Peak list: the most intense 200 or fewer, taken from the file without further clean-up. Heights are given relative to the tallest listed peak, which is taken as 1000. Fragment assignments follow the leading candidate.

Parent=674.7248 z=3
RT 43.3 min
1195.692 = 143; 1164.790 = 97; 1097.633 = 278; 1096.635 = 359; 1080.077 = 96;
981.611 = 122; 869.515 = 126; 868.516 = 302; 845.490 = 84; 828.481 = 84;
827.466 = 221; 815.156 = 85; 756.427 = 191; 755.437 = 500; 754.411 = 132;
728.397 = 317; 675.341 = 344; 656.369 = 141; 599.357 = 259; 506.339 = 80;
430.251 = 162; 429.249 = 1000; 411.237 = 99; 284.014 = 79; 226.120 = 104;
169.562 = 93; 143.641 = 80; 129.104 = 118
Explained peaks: {"429.249": "y4", "599.357": "y6", "728.397": "y7", "827.466": "y8", "656.369": "b6", "755.437": "b7", "868.516": "b8", "981.611": "b9", "1096.635": "b10", "1195.692": "b11", "129.104": "y1-H2O", "411.237": "y4-H2O", "226.120": "internal-PQ", "430.251": "y4 M+1", "869.515": "b8 M+1", "1097.633": "b10 M+1"}
Peptide call: KELGDIVLIDVVEGIPQGK
Confidence: very high
Modified residues: none; Chemical formula: C91H156N22O29; Mass error: +5.8 ppm; Bond coverage: 9 of 18; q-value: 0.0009

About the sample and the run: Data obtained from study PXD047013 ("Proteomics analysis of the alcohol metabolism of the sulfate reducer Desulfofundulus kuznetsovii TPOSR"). The biological source of the sample is Desulfofundulus sp. TPOSR. Sample conditions: strain: TPOSR (DSM 110707); genome: GCF_011393055.1; material: cells; treatment: methanol (20 mM) as electron donor; time: mid-exponential phase. The digesting enzyme was trypsin. These are HCD spectra acquired on Orbitrap Exploris 480.